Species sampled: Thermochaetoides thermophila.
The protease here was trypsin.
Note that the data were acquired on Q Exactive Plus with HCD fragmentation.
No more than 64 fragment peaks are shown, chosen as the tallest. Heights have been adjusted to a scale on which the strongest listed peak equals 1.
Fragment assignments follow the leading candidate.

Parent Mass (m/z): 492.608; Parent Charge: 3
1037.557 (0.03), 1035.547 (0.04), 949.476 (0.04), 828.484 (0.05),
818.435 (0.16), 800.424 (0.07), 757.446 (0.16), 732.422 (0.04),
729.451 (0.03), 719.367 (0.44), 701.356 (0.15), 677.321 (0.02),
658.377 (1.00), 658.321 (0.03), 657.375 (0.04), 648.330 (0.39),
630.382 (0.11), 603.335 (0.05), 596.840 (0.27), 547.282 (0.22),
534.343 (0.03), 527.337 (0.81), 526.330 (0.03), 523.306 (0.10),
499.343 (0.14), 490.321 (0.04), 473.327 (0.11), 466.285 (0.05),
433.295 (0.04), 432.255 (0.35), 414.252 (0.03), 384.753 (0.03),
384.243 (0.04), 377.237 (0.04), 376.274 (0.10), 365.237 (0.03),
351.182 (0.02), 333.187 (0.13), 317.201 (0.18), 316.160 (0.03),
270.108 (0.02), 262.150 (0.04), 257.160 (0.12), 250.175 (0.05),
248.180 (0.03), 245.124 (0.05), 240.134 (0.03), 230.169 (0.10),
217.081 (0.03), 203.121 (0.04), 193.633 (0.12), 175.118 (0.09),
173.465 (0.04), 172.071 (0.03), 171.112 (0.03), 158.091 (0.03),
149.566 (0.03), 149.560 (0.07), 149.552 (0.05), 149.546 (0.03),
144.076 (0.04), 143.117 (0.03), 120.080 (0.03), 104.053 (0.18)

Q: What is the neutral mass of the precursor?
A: 1474.802 Da [(m/z − 1.00728) × 3].

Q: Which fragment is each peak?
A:
  175.118 y1 +R
  262.150 y2 +S
  333.187 y3 +A
  432.255 y4 +V
  547.282 y5 +D
  648.330 y6 +T
  719.367 y7 +A
  818.435 y8 +V
  949.476 y9 +M
  317.201 b1 +[TMT6plex]-S
  414.252 b2 +P
  527.337 b3 +I
  658.377 b4 +M
  757.446 b5 +V
  828.484 b6 +A
  158.091 y1-NH3
  245.124 y2-NH3
  316.160 y3-NH3
  701.356 y7-H2O
  351.182 y7-H2O 2+
  800.424 y8-H2O
  499.343 a3
  630.382 a4
  729.451 a5
  143.117 internal VA-CO
  171.112 internal VA
  217.081 internal TD
  104.053 imm(M)
  230.169 whole tag

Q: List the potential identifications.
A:
- [TMT6plex]-SPIMVATDVASR (prob. 0.99)

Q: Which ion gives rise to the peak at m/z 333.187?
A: m/z 333.187 = y3; the last 3 residues (ASR), charge 1+.